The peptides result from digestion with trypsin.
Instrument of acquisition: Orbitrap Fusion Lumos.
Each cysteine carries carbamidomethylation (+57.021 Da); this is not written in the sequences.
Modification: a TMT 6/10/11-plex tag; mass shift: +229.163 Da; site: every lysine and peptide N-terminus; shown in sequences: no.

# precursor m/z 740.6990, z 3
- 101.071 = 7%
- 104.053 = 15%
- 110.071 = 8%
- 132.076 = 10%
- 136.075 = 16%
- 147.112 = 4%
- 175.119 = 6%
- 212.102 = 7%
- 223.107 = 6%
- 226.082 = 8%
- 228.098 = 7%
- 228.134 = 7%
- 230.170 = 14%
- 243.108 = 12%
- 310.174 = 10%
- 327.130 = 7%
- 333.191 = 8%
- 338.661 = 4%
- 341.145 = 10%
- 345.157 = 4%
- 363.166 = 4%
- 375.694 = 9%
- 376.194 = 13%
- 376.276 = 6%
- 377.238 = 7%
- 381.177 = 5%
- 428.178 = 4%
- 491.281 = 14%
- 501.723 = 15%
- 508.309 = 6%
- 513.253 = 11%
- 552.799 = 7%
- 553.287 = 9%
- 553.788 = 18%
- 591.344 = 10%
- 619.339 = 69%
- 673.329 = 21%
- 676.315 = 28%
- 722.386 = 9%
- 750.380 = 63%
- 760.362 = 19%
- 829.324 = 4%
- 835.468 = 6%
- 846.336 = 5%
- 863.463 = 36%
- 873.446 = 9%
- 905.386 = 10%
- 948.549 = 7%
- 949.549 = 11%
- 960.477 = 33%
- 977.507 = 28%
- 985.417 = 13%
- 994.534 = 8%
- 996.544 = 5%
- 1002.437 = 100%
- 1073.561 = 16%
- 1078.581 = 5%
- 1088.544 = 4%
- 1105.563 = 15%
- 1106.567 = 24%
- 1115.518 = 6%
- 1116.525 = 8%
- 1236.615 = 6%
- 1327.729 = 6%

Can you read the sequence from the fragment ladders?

Precursor record: m/z 740.6990 | charge 3+ | neutral mass 2219.075 Da.

Beginning at water plus a proton (19.018), read the y ions from the C-terminus:
y1 175.119: +156.101 = R
y3 376.194: +201.075 = possibly N + S (order not shown)
y4 513.253: +137.059 = H
y5 676.315: +163.062 = Y
y7 905.386: +229.071 = possibly D + N (order not shown)
y8 1002.437: +97.051 = P
y9 1115.518: +113.081 = L/I
Step from the final y ion to the whole peptide (MH+): 1104.56 = an unread stretch

b series, read from the N-terminus, starting from a proton (1.007):
b1 377.238: +376.231 = F with the terminal +229.16
b2 491.281: +114.043 = N
b3 619.339: +128.058 = Q
b4 750.380: +131.041 = M
b5 863.463: +113.083 = L/I
b6 977.507: +114.044 = N
b7 1105.563: +128.056 = Q

Reading, N- to C-terminus: FNQMLNQLP<gap 229.071>YH<gap 201.075>R (unresolved stretches are given as masses). Read L as L or I.

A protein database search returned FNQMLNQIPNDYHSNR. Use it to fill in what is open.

229.071: ND, 229.070 by calculation
201.075: SN, 201.075 by calculation
Whole peptide: calculated 2219.074 Da, measured 2219.075.

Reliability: 0.99
Fragment ions: y8 = 1002.437, b3 = 619.339, b4 = 750.380, b5 = 863.463, b6-NH3 = 960.477, b6 = 977.507, y5 = 676.315, Y immonium = 136.075, M immonium = 104.053, y8(2+) = 501.723, b7 = 1105.563, cleaved tag = 230.170, b2 = 491.281, y3 = 376.194, y8-NH3 = 985.417, internal NQ = 243.108, y4 = 513.253, y7 = 905.386, a3 = 591.344, a4 = 722.386, H immonium = 110.071, y9 M+1 = 1116.525, internal PN = 212.102, Q immonium = 101.071, internal PND = 327.130, internal LN = 228.134, b1 = 377.238, a5 = 835.468, y9 = 1115.518, y1 = 175.119, y5(2+) = 338.661, b7-NH3 = 1088.544